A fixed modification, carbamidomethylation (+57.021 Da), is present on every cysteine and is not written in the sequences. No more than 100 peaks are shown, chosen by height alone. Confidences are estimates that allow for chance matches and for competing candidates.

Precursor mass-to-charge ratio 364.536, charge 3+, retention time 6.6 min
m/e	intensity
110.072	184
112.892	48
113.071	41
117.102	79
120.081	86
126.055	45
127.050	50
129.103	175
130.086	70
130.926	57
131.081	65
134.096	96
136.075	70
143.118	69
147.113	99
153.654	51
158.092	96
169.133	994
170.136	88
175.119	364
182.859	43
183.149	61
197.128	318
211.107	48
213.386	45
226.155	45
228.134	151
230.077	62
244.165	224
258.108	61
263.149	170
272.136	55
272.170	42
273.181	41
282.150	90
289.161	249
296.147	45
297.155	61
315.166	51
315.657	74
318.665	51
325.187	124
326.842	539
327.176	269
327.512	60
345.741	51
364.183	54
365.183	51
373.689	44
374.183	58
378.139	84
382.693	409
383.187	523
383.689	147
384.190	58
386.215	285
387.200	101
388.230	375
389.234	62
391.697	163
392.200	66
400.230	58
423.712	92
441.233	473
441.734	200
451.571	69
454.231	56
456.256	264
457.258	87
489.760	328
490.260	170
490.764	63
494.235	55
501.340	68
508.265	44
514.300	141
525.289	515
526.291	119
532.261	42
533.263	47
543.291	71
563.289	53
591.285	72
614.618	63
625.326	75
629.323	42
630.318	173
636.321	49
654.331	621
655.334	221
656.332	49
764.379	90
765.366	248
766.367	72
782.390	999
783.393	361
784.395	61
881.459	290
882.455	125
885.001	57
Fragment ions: 110.07 immonium H, 158.09 y1-NH3, 169.13 internal PV-CO, 170.14 internal PV-CO isotope, 175.12 y1, 183.15 a2, 197.13 internal PV, 228.13 internal VQ, 258.11 internal QE, 263.15 y4++, 272.14 y2-NH3, 289.16 y2, 318.67 y5-H2O++, 325.19 internal PVQ, 326.84 y8+++, 327.18 y8+++ isotope, 327.51 y8+++ 2nd isotope, 382.69 y6-H2O++, 383.19 y6-NH3++, 383.69 y6-NH3++ isotope, 384.19 y6-NH3++ 2nd isotope, 388.23 y3, 389.23 y3 isotope, 391.70 y6++, 392.20 y6++ isotope, 441.23 y7++, 441.73 y7++ isotope, 454.23 internal PVQE, 489.76 y8++, 490.26 y8++ isotope, 490.76 y8++ 2nd isotope, 494.24 internal VQEH, 508.27 y4-NH3, 525.29 y4, 526.29 y4 isotope, 591.29 internal PVQEH, 636.32 y5-H2O, 654.33 y5, 655.33 y5 isotope, 656.33 y5 2nd isotope, 764.38 y6-H2O, 765.37 y6-NH3, 766.37 y6-NH3 isotope, 782.39 y6, 783.39 y6 isotope, 784.40 y6 2nd isotope, 881.46 y7, 882.46 y7 isotope
Best match: IPVQEHVNR, 99%
Elemental formula: C47H78N16O14
Bonds covered: 8 of 8
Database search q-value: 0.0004
Residues the ladder does not order: none

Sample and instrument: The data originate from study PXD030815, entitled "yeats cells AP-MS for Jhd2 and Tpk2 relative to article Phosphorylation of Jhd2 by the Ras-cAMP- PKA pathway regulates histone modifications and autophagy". Sample: Saccharomyces cerevisiae. Conditions of this sample: material: affinity-purified protein complexes from cell lysate; medium: YPD rich medium; time: grown to OD600 1.0; extract: anti-FLAG or IgG bead affinity purification, on-bead trypsin digest. Proteins were digested with trypsin. The measurements used Q Exactive HF as the mass spectrometer and HCD for fragmentation.